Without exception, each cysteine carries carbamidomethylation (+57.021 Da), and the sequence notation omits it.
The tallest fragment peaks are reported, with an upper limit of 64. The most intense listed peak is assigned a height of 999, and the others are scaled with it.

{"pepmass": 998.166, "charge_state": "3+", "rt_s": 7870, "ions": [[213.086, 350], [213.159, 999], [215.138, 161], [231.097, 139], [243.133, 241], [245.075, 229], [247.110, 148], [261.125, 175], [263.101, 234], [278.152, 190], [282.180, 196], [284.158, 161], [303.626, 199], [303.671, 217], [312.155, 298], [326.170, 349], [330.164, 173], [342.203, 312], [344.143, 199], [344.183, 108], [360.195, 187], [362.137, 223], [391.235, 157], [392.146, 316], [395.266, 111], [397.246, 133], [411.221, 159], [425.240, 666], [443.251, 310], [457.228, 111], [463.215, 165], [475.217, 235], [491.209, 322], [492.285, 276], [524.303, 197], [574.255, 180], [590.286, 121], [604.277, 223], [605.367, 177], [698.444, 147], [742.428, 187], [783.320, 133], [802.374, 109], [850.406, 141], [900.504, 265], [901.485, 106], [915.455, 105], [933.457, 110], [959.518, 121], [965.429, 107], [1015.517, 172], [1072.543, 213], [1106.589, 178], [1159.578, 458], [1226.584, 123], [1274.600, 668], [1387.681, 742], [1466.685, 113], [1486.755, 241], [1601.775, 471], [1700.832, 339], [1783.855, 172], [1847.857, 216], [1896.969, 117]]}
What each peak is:
| m/z | ion |
|---|---|
| 278.15 | y2 |
| 391.24 | y3 |
| 492.29 | y4 |
| 605.37 | y5 |
| 742.43 | y6 |
| 900.50 | y8 |
| 1015.52 | y9 |
| 1072.54 | y10 |
| 1159.58 | y11 |
| 1274.60 | y12 |
| 1387.68 | y13 |
| 1486.76 | y14 |
| 1601.78 | y15 |
| 1700.83 | y16 |
| 1847.86 | y17 |
| 213.16 | b2 |
| 342.20 | b3 |
| 443.25 | b4 |
| 933.46 | b8 |
| 261.13 | y2-NH3 |
| 1896.97 | y18-CH4SO |
| 425.24 | b4-H2O |
| 524.30 | b5-H2O |
| 915.46 | b8-H2O |
| 213.09 | int. ET-H2O |
| 215.14 | int. LT |
| 231.10 | int. ET |
| 243.13 | int. LE |
| 245.08 | int. DE |
| 247.11 | int. M(ox)V |
| 263.10 | int. FD |
| 312.16 | int. ETV-H2O |
| 326.17 | int. LET-H2O |
| 330.16 | int. ETV |
| 344.14 | int. DEV |
| 344.18 | int. LET |
| 360.20 | int. VIM(ox) |
| 362.14 | int. M(ox)VD |
| 392.15 | int. FDE |
| 457.23 | int. DEVI |
| 463.22 | int. TVFD |
| 475.22 | int. IM(ox)VD |
| 491.21 | int. VFDE |
Best match: VLETVFDEVIM(ox)VDVLDSGDSAHLTLMK 0.99
Modified residues: oxidation on M11; Chemical formula: C131H214N30O45S2; Theoretical neutral mass: 2991.4821 Da; Explained intensity: 79%; Backbone bonds with an ion: 19 of 26; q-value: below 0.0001; Protein: Glycogenin-1 (GYG1, P46976); Species: Homo sapiens; Residues the ladder does not order: V1-L2, V5-E8, V9-I10, S20-A21, M26-K27

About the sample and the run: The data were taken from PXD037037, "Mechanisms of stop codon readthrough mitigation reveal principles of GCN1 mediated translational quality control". The study covers Caenorhabditis elegans and Homo sapiens. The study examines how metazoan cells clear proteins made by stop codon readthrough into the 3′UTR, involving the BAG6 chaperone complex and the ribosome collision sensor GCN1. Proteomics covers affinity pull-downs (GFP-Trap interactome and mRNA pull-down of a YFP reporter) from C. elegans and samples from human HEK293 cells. Proteins were digested with trypsin. Spectra from Q Exactive HF, fragmentation method HCD.